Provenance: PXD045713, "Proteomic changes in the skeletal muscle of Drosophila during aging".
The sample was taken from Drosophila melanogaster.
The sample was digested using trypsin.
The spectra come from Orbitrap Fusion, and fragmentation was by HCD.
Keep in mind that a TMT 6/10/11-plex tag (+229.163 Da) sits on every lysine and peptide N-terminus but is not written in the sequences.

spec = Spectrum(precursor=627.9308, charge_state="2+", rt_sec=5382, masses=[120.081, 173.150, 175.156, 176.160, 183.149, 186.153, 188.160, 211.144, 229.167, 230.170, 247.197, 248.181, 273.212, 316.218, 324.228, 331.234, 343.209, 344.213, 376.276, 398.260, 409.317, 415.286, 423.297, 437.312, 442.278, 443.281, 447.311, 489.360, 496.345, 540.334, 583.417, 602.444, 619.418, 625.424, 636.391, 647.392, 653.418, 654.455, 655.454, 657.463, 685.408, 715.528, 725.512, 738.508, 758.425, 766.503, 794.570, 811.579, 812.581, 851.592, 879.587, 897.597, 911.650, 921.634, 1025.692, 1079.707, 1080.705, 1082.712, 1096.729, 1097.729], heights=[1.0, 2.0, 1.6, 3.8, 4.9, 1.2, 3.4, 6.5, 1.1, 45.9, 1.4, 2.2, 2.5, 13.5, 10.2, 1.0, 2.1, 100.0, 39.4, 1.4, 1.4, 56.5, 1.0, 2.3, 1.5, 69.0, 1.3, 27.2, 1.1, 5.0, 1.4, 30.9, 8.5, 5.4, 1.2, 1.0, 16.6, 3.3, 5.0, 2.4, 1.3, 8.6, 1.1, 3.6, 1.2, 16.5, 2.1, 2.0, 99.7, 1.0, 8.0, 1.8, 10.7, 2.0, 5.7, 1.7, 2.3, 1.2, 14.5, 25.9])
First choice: NVPILLK
Confidence in the match: confident
Theoretical neutral mass: 1253.8477 Da
Precursor mass error: -0.5 ppm
Share of listed intensity explained: 85%
Backbone bonds with an ion: 6 of 6
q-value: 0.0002
Organism: Drosophila melanogaster
Observed mass: 1253.847 Da
Peak labels: 183.149 is int(PI-CO), 211.144 is int(PI), 230.170 is intact tag, 316.218 is a1, 324.228 is int(PIL), 344.213 is b1, 376.276 is y1, 415.286 is a2, 423.297 is int(VPIL), 437.312 is int(PILL), 443.281 is b2, 489.360 is y2, 540.334 is b3, 602.444 is y3, 619.418 is parent-NH3^2, 625.424 is a4, 636.391 is b4-NH3, 653.418 is b4, 715.528 is y4, 738.508 is a5, 766.503 is b5, 812.581 is y5, 851.592 is a6, 879.587 is b6, 911.650 is y6